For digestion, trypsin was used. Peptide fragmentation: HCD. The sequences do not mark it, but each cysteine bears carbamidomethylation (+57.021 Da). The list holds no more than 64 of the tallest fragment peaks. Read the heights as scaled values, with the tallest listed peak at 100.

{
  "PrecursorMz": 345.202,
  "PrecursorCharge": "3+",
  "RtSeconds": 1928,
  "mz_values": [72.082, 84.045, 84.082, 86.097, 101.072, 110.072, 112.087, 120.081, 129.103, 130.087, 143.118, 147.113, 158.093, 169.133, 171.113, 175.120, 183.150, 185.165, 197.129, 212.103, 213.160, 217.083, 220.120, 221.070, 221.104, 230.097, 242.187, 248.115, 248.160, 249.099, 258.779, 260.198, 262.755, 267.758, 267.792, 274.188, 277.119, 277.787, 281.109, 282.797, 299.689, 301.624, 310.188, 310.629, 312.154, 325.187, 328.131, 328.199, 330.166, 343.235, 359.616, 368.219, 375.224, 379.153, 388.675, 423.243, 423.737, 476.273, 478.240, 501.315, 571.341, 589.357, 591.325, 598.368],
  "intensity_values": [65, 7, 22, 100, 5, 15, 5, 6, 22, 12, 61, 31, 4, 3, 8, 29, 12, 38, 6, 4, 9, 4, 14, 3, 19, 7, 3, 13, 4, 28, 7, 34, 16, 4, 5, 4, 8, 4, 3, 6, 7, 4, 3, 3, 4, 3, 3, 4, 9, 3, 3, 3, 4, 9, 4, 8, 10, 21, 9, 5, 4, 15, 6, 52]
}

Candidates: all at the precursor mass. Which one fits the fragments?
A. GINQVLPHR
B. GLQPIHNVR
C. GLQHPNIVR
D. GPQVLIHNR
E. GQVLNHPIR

C
A count of matched b and y ions gives 3 for A, 4 for B, 7 for C, 1 for D and 2 for E.

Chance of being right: 0.99
Assignments: 86.097 is immonium L/I | 72.082 is immonium V | 143.118 is a2 | 598.368 is y5 | 185.165 is int(IV-CO) | 175.120 is y1 | 110.072 is immonium H | 423.737 is y7-NH3++ | 213.160 is int(IV) | 171.113 is b2 | 84.045 is immonium Q-NH3 | 299.689 is y5++ | 101.072 is immonium Q | 501.315 is y4 | 112.087 is immonium R-NH3 | 274.188 is y2 | 158.093 is y1-NH3 | 212.103 is int(PN) | 368.219 is y6++ | 325.187 is int(PNI)